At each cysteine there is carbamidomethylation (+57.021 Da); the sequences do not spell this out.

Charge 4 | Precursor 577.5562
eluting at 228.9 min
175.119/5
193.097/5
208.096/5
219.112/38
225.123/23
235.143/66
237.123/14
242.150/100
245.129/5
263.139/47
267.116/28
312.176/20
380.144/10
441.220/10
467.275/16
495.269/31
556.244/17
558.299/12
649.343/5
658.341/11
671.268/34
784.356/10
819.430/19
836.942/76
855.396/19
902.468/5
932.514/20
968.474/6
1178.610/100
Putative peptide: LQVYMPFLHPLLALDDEHR
P(correct): 99%
Other contenders: n/a
Mods: none; Molecular formula: C107H163N27O28S; Theoretical neutral mass: 2306.1882 Da; Precursor mass error: +3.3 ppm; Protein match: Mannosyltransferase (PP_1780, Q88LZ6); Residues: 24-42; Species: Pseudomonas putida; Residues the ladder does not order: L1-Q2, V3-Y4, P6-L8, P10-L11
Peak assignments: 175.119 is y1, 225.123 is b2-17, 235.143 is int VY-28, 242.150 is b2, 245.129 is int PF, 263.139 is int VY, 312.176 is y2, 441.220 is y3, 495.269 is int PFLH, 556.244 is y4, 558.299 is y14(3+), 649.343 is y11-18(2+), 658.341 is y11(2+), 671.268 is y5, 784.356 is y6, 836.942 is y14(2+), 855.396 is y7, 902.468 is y15(2+), 968.474 is y8, 1178.610 is y10

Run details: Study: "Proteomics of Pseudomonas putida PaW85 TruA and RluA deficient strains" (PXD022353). In terms of species, the sample is from Pseudomonas putida KT2440. Conditions of this sample: strain: PaW85 (KT2440 isogenic); material: whole cells; genotype: wild type; medium: M9 glucose + casamino acids; time: mid-log phase. Proteolytic enzyme: trypsin. The instrument was LTQ Orbitrap XL.